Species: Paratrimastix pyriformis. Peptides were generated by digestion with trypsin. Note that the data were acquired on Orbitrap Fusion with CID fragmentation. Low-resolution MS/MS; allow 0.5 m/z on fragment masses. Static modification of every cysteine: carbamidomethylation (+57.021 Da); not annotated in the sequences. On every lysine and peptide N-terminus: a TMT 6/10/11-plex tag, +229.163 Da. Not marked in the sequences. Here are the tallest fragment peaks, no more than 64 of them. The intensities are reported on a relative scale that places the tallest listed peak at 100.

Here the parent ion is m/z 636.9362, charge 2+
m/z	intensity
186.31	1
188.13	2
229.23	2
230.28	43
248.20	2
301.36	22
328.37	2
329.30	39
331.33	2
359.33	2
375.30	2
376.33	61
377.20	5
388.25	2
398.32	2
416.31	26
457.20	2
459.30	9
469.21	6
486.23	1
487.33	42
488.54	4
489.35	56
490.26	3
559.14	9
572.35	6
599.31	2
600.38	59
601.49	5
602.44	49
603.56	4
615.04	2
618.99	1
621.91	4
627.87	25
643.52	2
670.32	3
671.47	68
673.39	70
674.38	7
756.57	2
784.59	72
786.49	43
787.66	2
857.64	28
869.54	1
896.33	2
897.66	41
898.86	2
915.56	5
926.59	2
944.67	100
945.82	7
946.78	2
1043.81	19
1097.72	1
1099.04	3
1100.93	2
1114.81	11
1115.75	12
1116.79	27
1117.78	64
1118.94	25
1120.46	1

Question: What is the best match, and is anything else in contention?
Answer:
* VSALALLK [confident, 99%]

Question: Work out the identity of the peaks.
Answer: 944.67: y7+, 784.59: b6+, 673.39: y4+, 671.47: b5+, 376.33: y1+, 600.38: b4+, 489.35: y2+, 602.44: y3+, 786.49: y5+, 487.33: b3+, 897.66: b7+, 329.30: b1+, 857.64: y6+, 416.31: b2+, 627.87: precursor-H2O++, 301.36: a1+, 459.30: a3+, 674.38: y4+ isotope, 945.82: y7+ isotope, 572.35: a4+, 469.21: b3-H2O+, 377.20: y1+ isotope, 601.49: b4+ isotope, 603.56: y3+ isotope, 490.26: y2+ isotope, 359.33: y1-NH3+, 643.52: a5+, 398.32: b2-H2O+, 787.66: y5+ isotope

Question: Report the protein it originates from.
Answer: COP9 signalosome complex subunit 5 (PAPYR_10535, A0ABQ8U5U2), residues 42 to 49.

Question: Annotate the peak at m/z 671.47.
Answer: The peak at m/z 671.47 comes from b5+, that is, the first 5 residues (VSALA), charge 1+.

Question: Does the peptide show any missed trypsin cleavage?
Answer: The peptide contains none.

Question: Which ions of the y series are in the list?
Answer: y1, y2, y3, y4, y5, y6 and y7.